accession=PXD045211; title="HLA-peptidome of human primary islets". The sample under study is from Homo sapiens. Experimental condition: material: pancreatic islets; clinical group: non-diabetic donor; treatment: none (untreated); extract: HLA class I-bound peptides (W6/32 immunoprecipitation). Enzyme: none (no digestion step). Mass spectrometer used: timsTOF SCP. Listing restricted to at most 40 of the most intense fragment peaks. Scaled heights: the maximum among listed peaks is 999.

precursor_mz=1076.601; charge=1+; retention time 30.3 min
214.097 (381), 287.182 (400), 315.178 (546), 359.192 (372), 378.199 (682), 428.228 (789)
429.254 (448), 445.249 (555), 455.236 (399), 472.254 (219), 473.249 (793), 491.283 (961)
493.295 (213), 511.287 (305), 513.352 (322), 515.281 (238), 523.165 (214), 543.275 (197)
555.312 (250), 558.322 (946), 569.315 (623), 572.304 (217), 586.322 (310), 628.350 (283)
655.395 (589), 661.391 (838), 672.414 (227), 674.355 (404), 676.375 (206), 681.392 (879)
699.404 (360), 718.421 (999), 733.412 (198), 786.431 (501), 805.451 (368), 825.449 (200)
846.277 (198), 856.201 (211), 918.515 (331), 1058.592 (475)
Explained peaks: 378.199 y4+; 491.283 y5+; 661.391 y7+; 718.421 y8+; 805.451 y9+; 918.515 y10+; 359.192 b4+; 586.322 b7+; 699.404 b8+; 786.431 b9+; 455.236 b6-H2O+; 681.392 b8-H2O+; 558.322 a7+; 1058.592 parent-H2O+
Interpretation: GTLSGGILSSGK (confidence 0.99)
PTMs: none
Elemental formula: C45H81N13O17
Backbone bonds with an ion: 7 of 11
Protein: E3 ubiquitin-protein ligase RNF19B (RNF19B, Q6ZMZ0)
Species: Homo sapiens
Observed mass: 1075.594 Da
Residues whose order the peaks leave open: G1-T2, G6-I7, S10-K12